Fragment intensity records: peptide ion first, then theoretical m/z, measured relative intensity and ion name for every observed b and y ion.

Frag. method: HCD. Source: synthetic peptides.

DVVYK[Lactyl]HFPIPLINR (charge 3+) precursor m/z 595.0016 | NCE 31
175.119; 8% = y1
215.103; 40% = b2
289.162; 4% = y2
306.695; 25% = y5(2+)
314.171; 9% = b3
402.246; 12% = y3
477.234; 1% = b4
481.243; 3% = b7(2+)
515.330; 11% = y4
529.769; 1% = b8(2+)
553.827; 1% = y9(2+)
586.311; 10% = b9(2+)
612.383; 100% = y5
677.350; 3% = b5
725.467; 4% = y6
735.417; 15% = y11(2+)
784.951; 11% = y12(2+)
814.409; 3% = b6
822.520; 33% = y7
961.478; 15% = b7
969.588; 11% = y8
1106.647; 1% = y9
1171.615; 4% = b9
1306.763; 1% = y10

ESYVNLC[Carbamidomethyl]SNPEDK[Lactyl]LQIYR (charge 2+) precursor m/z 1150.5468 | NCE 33
175.119; 26% = y1
217.082; 10% = b2
338.182; 28% = y2
380.145; 18% = b3
451.266; 21% = y3
479.214; 4% = b4
579.325; 21% = y4
593.257; 5% = b5
692.409; 13% = y5
706.341; 8% = b6
892.525; 34% = y6
1007.552; 15% = y7
1136.595; 5% = y8
1233.647; 100% = y9
1347.690; 23% = y10
1434.722; 44% = y11

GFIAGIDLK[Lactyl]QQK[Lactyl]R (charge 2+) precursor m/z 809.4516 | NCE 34
175.119; 87% = y1
205.097; 17% = b2
318.181; 25% = b3
375.235; 13% = y2
389.218; 5% = b4
446.240; 14% = b5
503.294; 15% = y3
631.352; 33% = y4
831.468; 36% = y5
944.552; 42% = y6
1059.579; 91% = y7
1172.663; 18% = y8
1229.685; 100% = y9
1300.722; 62% = y10

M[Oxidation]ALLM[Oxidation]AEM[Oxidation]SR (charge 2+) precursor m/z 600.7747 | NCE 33
175.119; 40% = y1
219.080; 98% = b2
262.151; 10% = y2
332.164; 100% = b3
378.654; 5% = y6(2+)
409.186; 14% = y3
435.196; 12% = y7(2+)
445.248; 5% = b4
538.229; 18% = y4
609.266; 52% = y5
756.302; 58% = y6
869.386; 56% = y7
982.470; 23% = y8
1053.507; 7% = y9

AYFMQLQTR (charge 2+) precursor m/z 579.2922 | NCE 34
175.119; 79% = y1
235.108; 53% = b2
276.167; 12% = y2
382.176; 15% = b3
404.225; 20% = y3
513.217; 4% = b4
517.309; 49% = y4
645.368; 75% = y5
776.408; 100% = y6
923.477; 100% = y7

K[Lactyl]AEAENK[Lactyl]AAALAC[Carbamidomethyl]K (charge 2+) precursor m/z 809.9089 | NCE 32
147.113; 37% = y1
272.160; 100% = b2
401.203; 35% = b3
491.265; 3% = y4
601.283; 5% = b5
621.322; 10% = b11(2+)
656.841; 20% = b12(2+)
709.851; 7% = y13(2+)
915.442; 12% = b7
986.479; 8% = b8
1241.637; 2% = b11
1347.657; 15% = y12

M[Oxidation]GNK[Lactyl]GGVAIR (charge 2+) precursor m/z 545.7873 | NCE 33
175.119; 10% = y1
288.203; 1% = y2
515.330; 16% = y5
519.223; 7% = b4
572.352; 100% = y6
576.245; 22% = b5

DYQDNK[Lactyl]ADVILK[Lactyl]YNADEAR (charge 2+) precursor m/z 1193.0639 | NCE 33
175.119; 23% = y1
246.156; 27% = y2
279.098; 11% = b2
375.199; 41% = y3
407.156; 13% = b3
490.226; 10% = y4
522.183; 10% = b4
561.263; 14% = y5
636.226; 15% = b5
675.306; 43% = y6
836.342; 30% = b6
838.369; 80% = y7
907.379; 10% = b7
1038.485; 73% = y8
1121.475; 8% = b9
1151.569; 100% = y9
1264.653; 69% = y10
1363.722; 32% = y11
1478.749; 56% = y12
1549.786; 62% = y13
1749.902; 10% = y14

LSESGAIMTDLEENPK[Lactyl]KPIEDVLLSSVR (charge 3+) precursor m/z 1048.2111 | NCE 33
175.119; 10% = y1
201.123; 10% = b2
274.187; 2% = y2
330.166; 4% = b3
361.219; 3% = y3
417.198; 2% = b4
448.251; 10% = y4
545.257; 11% = b6
561.336; 6% = y5
658.341; 3% = b7
674.420; 7% = y6
678.398; 4% = y12(2+)
773.488; 15% = y7
789.381; 3% = b8
826.983; 17% = y14(2+)
884.004; 7% = y15(2+)
888.515; 6% = y8
948.525; 4% = y16(2+)
1005.456; 1% = b10
1013.047; 5% = y17(2+)
1017.557; 8% = y9
1069.589; 11% = y18(2+)
1127.102; 9% = y19(2+)
1130.642; 2% = y10
1177.626; 26% = y20(2+)
1227.694; 100% = y11
1243.146; 42% = y21(2+)
1299.688; 19% = y22(2+)
1335.207; 7% = y23(2+)
1355.789; 14% = y12
1363.718; 13% = y24(2+)
1407.234; 10% = y25(2+)
1471.755; 2% = y26(2+)
1515.271; 1% = y27(2+)
1555.905; 3% = y13
1652.958; 20% = y14
1767.001; 4% = y15
1896.044; 2% = y16

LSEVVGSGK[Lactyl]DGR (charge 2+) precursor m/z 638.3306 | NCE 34
175.119; 8% = y1
201.123; 13% = b2
232.140; 11% = y2
330.166; 16% = b3
347.167; 3% = y3
424.217; 2% = y8(2+)
429.234; 14% = b4
547.283; 1% = y4
604.305; 9% = y5
691.337; 14% = y6
748.358; 100% = y7
847.427; 65% = y8
946.495; 16% = y9
1075.538; 10% = y10
1162.570; 6% = y11

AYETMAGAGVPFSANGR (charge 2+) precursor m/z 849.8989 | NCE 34
175.119; 28% = y1
232.140; 5% = y2
235.108; 18% = b2
364.150; 7% = b3
465.198; 8% = b4
504.252; 6% = y5
748.374; 100% = y7
847.442; 12% = y8
904.464; 46% = y9
975.501; 19% = y10
1032.522; 66% = y11
1103.559; 55% = y12
1234.600; 22% = y13
1335.647; 10% = y14
1464.690; 4% = y15

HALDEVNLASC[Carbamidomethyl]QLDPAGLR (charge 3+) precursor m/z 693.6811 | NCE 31
175.119; 70% = y1
209.103; 26% = b2
257.161; 4% = y5(2+)
288.203; 9% = y2
322.187; 7% = b3
333.166; 8% = b6(2+)
345.224; 28% = y3
390.188; 18% = b7(2+)
416.262; 4% = y4
446.730; 10% = b8(2+)
513.314; 100% = y5
525.764; 3% = b10(2+)
566.257; 38% = b5
594.296; 24% = y11(2+)
628.341; 30% = y6
726.351; 8% = b13(2+)
741.425; 24% = y7
779.368; 55% = b7
869.484; 18% = y8
879.428; 5% = y16(2+)
892.452; 40% = b8
952.962; 2% = b18(2+)
963.489; 30% = b9
1029.515; 14% = y9
1050.521; 2% = b10
1116.547; 21% = y10
1187.584; 14% = y11
1210.552; 5% = b11
1300.668; 19% = y12